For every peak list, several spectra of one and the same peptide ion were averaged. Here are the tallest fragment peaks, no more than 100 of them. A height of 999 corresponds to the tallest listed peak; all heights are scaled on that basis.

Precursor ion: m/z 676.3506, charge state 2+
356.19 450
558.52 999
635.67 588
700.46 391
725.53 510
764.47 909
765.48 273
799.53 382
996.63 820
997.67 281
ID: M(ox)AHTAVHVWVGK - 90%
Elemental formula: C61H94N18O15S; Calculated mass: 1350.6867 Da; Order not fixed by the main ion series: M1-H3, T4-V6, V8-K12
What each peak is:
356.19 → b3
725.53 → y6
764.47 → b7
765.48 → b7 iso1
996.63 → y9
997.67 → y9 iso1

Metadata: The sample derives from Zea mays. Fragment ions were generated by HCD. Fragment masses are of low resolution, good to about 0.5 m/z.